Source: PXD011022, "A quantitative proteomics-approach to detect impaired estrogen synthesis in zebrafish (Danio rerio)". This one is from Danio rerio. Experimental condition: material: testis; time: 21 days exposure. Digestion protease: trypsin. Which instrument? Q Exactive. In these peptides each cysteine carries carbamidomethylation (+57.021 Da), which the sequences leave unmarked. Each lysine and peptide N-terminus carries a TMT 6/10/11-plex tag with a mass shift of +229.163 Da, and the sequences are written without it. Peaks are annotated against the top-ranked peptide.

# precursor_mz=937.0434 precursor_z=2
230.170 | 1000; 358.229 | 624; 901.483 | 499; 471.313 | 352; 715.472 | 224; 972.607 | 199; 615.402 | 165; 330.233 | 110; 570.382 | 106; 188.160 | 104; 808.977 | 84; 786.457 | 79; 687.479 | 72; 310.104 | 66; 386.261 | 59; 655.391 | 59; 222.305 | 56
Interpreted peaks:
y4: 615.402
y7 +PLF: 972.607
b1 +Q: 358.229
b2 +I: 471.313
b3 +V: 570.382
b5 +SE: 786.457
b6 +D: 901.483
a1: 330.233
PLFK internal: 715.472
intact tag: 230.170
Match: QIVSEDPLFKPAA
Confidence in the match: very strong
Formula: C81[13C]8H143N17[15N]2O24
Calculated monoisotopic mass: 1872.0762 Da
Share of listed intensity explained: 87%
Bond coverage: 6 of 12
From protein: Fetuin B (fetub, E7FE90)
Organism: Danio rerio
Observed mass: 1872.072 Da
Order not shown by the fragments: S4-E5, P7-F9, K10-A13